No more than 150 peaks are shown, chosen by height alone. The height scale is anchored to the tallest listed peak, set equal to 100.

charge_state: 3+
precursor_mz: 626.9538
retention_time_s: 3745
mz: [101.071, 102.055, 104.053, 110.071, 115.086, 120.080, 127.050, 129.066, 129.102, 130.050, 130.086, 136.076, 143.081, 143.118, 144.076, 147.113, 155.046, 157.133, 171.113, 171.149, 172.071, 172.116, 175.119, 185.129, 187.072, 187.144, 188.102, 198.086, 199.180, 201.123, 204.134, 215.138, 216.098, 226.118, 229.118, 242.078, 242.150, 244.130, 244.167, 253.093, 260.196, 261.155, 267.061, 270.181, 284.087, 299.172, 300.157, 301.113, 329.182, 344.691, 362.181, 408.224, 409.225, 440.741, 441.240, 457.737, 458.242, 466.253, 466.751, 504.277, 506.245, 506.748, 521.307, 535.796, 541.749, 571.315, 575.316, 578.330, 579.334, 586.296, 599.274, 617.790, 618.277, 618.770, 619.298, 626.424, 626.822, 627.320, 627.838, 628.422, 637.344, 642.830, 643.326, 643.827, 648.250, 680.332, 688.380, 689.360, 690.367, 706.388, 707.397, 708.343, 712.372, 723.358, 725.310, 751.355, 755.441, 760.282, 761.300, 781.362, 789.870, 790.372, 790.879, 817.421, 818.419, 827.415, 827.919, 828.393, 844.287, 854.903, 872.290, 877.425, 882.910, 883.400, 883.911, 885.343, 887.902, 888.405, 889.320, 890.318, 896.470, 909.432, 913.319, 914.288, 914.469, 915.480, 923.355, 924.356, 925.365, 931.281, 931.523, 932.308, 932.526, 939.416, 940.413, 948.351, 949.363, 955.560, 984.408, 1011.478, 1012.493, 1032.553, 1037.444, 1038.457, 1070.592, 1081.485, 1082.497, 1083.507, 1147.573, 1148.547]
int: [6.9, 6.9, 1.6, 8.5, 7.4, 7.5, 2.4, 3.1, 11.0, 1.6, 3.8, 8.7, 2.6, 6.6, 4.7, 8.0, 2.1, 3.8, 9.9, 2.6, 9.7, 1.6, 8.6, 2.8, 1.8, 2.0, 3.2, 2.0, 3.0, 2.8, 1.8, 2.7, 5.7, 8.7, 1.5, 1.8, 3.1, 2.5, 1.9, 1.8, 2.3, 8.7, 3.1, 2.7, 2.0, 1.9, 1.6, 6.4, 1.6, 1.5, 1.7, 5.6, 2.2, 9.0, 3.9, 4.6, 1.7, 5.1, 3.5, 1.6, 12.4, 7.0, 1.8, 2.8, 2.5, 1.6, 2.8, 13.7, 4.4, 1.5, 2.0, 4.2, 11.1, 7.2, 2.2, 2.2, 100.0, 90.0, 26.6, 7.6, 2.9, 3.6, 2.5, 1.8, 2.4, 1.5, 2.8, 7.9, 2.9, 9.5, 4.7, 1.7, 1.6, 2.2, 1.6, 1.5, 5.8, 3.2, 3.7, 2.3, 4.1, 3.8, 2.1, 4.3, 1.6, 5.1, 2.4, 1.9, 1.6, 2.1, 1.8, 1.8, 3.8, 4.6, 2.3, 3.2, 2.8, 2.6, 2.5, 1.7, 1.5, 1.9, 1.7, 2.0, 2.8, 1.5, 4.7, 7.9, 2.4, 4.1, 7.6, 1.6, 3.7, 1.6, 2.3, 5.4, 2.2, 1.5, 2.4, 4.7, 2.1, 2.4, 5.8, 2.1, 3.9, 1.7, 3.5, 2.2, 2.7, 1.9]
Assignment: NGEYMHDTPQQGLFNK
Posterior probability: 99%
Modifications: none | Elemental formula: C81H119N23O27S | Precursor error: +1.6 ppm | Matched intensity: 27% | Bond coverage: 13 of 15 | Measured neutral mass: 1877.840 Da
Fragment ions: Q immonium (101.071), E immonium (102.055), M immonium (104.053), H immonium (110.071), F immonium (120.080), y1-H2O (129.102), y1-NH3 (130.086), Y immonium (136.076), a2 (144.076), y1 (147.113), b2-NH3 (155.046), b2 (172.071), y2-NH3 (244.130), y2 (261.155), b3-NH3 (284.087), internal QGL (299.172), b3 (301.113), y3 (408.224), y3+i (409.225), y8-NH3²⁺ (457.737), y8-NH3²⁺+i (458.242), y8²⁺ (466.253), y8²⁺+i (466.751), y4-NH3 (504.277), y4 (521.307), y5 (578.330), y5+i (579.334), y6-NH3 (689.360), y6-NH3+i (690.367), y6 (706.388), y6+i (707.397), y12²⁺ (708.343), y13-NH3²⁺ (781.362), y13²⁺ (789.870), y13²⁺+i (790.372), y13²⁺+2i (790.879), y7-NH3 (817.421), y7-NH3+i (818.419), y15²⁺ (882.910), y8-NH3 (914.469), y8-NH3+i (915.480), b8 (948.351), b8+i (949.363), y9 (1032.553), y10 (1147.573)

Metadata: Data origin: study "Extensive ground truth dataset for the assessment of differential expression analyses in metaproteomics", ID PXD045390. The protein sample was treated with trypsin for digestion. The mass spectrometer used was Orbitrap Exploris 480, with HCD as the fragmentation method.